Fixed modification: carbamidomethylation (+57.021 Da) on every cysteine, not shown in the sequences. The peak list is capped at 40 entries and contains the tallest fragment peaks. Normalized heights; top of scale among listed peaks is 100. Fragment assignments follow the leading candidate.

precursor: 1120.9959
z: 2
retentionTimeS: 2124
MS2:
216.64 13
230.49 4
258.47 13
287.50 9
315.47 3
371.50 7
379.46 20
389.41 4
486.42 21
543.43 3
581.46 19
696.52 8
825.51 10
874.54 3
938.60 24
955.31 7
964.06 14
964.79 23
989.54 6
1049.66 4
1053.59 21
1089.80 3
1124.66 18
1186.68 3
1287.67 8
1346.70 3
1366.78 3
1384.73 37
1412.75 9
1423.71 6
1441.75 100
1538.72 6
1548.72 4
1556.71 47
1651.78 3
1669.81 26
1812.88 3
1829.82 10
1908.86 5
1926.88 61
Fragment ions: 379.46 [y3] | 581.46 [y5] | 696.52 [y6] | 825.51 [y7] | 938.60 [y8] | 1053.59 [y9] | 1124.66 [y10] | 1287.67 [y11] | 1384.73 [y12] | 1441.75 [y13] | 1556.71 [y14] | 1669.81 [y15] | 1829.82 [y16] | 1926.88 [y17] | 964.06 [y17++] | 315.47 [b4] | 1366.78 [y12-H2O] | 1423.71 [y13-H2O] | 1538.72 [y14-H2O] | 1651.78 [y15-H2O] | 1812.88 [y16-NH3] | 1908.86 [y17-H2O]
Best hit: SAGVPCLDGPYADIEDSDGFR, confident, 99%
Formula: C95H141N25O36S; Calculated mass: 2239.9692 Da; Precursor mass error: +3.6 ppm; Share of listed intensity explained: 77%; Bond coverage: 14 of 20; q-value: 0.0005; Measured neutral mass: 2239.977 Da; Order not shown by the fragments: S1-V4, S17-D18, G19-R21

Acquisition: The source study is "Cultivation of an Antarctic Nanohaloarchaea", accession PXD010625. Digestion protease: trypsin. Which instrument? Orbitrap Fusion Lumos. Expect fragment mass errors of up to 0.5 m/z.